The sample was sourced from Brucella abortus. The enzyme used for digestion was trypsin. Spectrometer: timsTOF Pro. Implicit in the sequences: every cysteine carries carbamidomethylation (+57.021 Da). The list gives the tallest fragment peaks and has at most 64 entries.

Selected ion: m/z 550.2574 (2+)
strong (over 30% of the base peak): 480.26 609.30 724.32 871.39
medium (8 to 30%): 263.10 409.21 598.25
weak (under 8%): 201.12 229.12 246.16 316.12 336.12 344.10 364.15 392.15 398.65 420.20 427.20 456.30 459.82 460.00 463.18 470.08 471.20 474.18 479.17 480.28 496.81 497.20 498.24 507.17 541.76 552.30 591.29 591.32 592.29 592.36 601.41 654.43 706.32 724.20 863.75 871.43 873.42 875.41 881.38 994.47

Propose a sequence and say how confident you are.
- DLFDEAYAR (99%)

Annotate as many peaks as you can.
y6 724.32, y7 871.39, y5 609.30, y4 480.26, y3 409.21, y7-H2O²⁺ 427.20, a2 201.12, y6-H2O 706.32, int. DEA 316.12, y2 246.16, b2 229.12, int. FDEA 463.18, int. EAY 364.15, int. FDE 392.15, y5-H2O 591.29

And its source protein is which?
Ribonucleoside-diphosphate reductase (nrdE, Q577C8), residues 86 to 94.

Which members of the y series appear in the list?
y2, y3, y4, y5, y6 and y7.